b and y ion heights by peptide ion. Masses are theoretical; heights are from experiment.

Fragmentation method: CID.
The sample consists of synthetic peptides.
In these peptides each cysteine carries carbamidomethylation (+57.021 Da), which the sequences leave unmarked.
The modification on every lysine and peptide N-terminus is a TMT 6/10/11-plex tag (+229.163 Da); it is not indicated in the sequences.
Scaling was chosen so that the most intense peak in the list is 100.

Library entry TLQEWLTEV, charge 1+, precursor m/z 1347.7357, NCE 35
> mz[444.302] = 5 "b2"
> mz[572.361] = 17 "b3"
> mz[701.403] = 52 "b4"
> mz[887.482] = 76 "b5"
> mz[1000.567] = 100 "b6"
> mz[1101.614] = 61 "b7"
> mz[1230.657] = 100 "b8"

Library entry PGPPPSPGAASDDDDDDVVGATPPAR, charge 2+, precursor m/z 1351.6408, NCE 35
> mz[384.244] = 4 "b2"
> mz[440.262] = 18 "y4"
> mz[481.297] = 8 "b3"
> mz[541.309] = 4 "y5"
> mz[612.346] = 6 "y6"
> mz[669.368] = 16 "y7"
> mz[675.403] = 4 "b5"
> mz[721.823] = 2 "y14(2+)"
> mz[762.435] = 48 "b6"
> mz[768.436] = 10 "y8"
> mz[859.488] = 5 "b7"
> mz[867.505] = 100 "y9"
> mz[916.509] = 9 "b8"
> mz[922.401] = 2 "y19(2+)"
> mz[970.927] = 5 "y20(2+)"
> mz[982.532] = 84 "y10"
> mz[987.546] = 20 "b9"
> mz[1014.443] = 4 "y21(2+)"
> mz[1058.583] = 20 "b10"
> mz[1062.969] = 5 "y22(2+)"
> mz[1097.559] = 73 "y11"
> mz[1111.496] = 19 "y23(2+)"
> mz[1145.615] = 14 "b11"
> mz[1160.022] = 39 "y24(2+)"
> mz[1188.533] = 8 "y25(2+)"
> mz[1212.585] = 72 "y12"
> mz[1260.642] = 73 "b12"
> mz[1327.612] = 36 "y13"
> mz[1375.669] = 50 "b13"
> mz[1442.639] = 62 "y14"
> mz[1490.696] = 55 "b14"
> mz[1557.666] = 9 "y15"
> mz[1605.723] = 42 "b15"
> mz[1644.698] = 13 "y16"
> mz[1715.735] = 9 "y17"
> mz[1720.750] = 45 "b16"
> mz[1786.773] = 8 "y18"
> mz[1835.777] = 46 "b17"
> mz[1843.794] = 6 "y19"
> mz[1934.845] = 5 "b18"
> mz[1940.847] = 33 "y20"

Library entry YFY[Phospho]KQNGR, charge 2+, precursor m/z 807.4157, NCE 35
> mz[232.140] = 7 "y2"
> mz[346.183] = 15 "y3"
> mz[393.234] = 63 "b1"
> mz[416.254] = 2 "y5(2+)"
> mz[474.242] = 18 "y4"
> mz[540.302] = 33 "b2"
> mz[570.798] = 6 "b4(2+)"
> mz[611.303] = 37 "y7(2+)"
> mz[634.828] = 38 "b5(2+)"
> mz[691.849] = 74 "b6(2+)"
> mz[720.360] = 100 "b7(2+)"
> mz[783.332] = 41 "b3"
> mz[831.500] = 22 "y5"
> mz[1074.529] = 26 "y6"
> mz[1140.589] = 26 "b4"
> mz[1221.598] = 64 "y7"
> mz[1268.648] = 29 "b5"
> mz[1382.691] = 32 "b6"
> mz[1439.713] = 49 "b7"

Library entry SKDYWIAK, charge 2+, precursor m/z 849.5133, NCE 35
> mz[317.202] = 2 "b1"
> mz[373.742] = 2 "y4(2+)"
> mz[376.276] = 26 "y1"
> mz[447.313] = 31 "y2"
> mz[476.779] = 2 "b4(2+)"
> mz[560.397] = 21 "y3"
> mz[569.818] = 6 "b5(2+)"
> mz[626.361] = 8 "b6(2+)"
> mz[661.879] = 11 "b7(2+)"
> mz[674.460] = 7 "b2"
> mz[691.416] = 18 "y7(2+)"
> mz[746.476] = 13 "y4"
> mz[789.487] = 100 "b3"
> mz[909.540] = 82 "y5"
> mz[952.550] = 12 "b4"
> mz[1024.567] = 11 "y6"
> mz[1138.630] = 21 "b5"
> mz[1251.714] = 31 "b6"
> mz[1322.751] = 25 "b7"
> mz[1381.824] = 4 "y7"

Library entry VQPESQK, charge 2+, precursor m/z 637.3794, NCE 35
> mz[329.239] = 35 "b1"
> mz[376.276] = 17 "y1"
> mz[409.234] = 1 "y5(2+)"
> mz[457.297] = 68 "b2"
> mz[473.264] = 2 "y6(2+)"
> mz[504.334] = 5 "y2"
> mz[554.350] = 1 "b3"
> mz[591.366] = 26 "y3"
> mz[683.393] = 18 "b4"
> mz[720.409] = 2 "y4"
> mz[770.425] = 3 "b5"
> mz[817.462] = 100 "y5"
> mz[898.483] = 7 "b6"
> mz[945.520] = 30 "y6"

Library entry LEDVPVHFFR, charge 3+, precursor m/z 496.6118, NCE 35
> mz[303.661] = 8 "y4(2+)"
> mz[322.187] = 3 "y2"
> mz[353.195] = 3 "y5(2+)"
> mz[401.722] = 20 "y6(2+)"
> mz[451.256] = 76 "y7(2+)"
> mz[469.256] = 16 "y3"
> mz[472.297] = 3 "b2"
> mz[508.769] = 1 "y8(2+)"
> mz[510.290] = 4 "b7(2+)"
> mz[583.824] = 1 "b8(2+)"
> mz[587.324] = 100 "b3"
> mz[606.315] = 28 "y4"
> mz[686.392] = 34 "b4"
> mz[705.383] = 9 "y5"
> mz[802.436] = 9 "y6"
> mz[882.513] = 8 "b6"

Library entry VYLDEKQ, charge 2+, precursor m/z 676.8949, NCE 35
> mz[329.239] = 32 "b1"
> mz[431.248] = 1 "y5(2+)"
> mz[492.302] = 23 "b2"
> mz[504.334] = 30 "y2"
> mz[512.779] = 3 "y6(2+)"
> mz[603.860] = 59 "b6(2+)"
> mz[605.386] = 28 "b3"
> mz[633.377] = 92 "y3"
> mz[720.413] = 100 "b4"
> mz[748.404] = 24 "y4"
> mz[849.456] = 24 "b5"
> mz[861.488] = 22 "y5"
> mz[1024.551] = 69 "y6"

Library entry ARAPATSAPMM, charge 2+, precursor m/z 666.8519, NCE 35
> mz[281.099] = 5 "y2"
> mz[378.152] = 33 "y3"
> mz[399.245] = 5 "b6(2+)"
> mz[442.761] = 14 "b7(2+)"
> mz[449.189] = 5 "y4"
> mz[457.308] = 5 "b2"
> mz[478.280] = 38 "b8(2+)"
> mz[526.806] = 57 "b9(2+)"
> mz[528.346] = 10 "b3"
> mz[592.326] = 86 "b10(2+)"
> mz[625.398] = 29 "b4"
> mz[637.268] = 10 "y6"
> mz[696.435] = 5 "b5"
> mz[797.483] = 5 "b6"
> mz[805.358] = 5 "y8"
> mz[884.515] = 10 "b7"
> mz[955.552] = 100 "b8"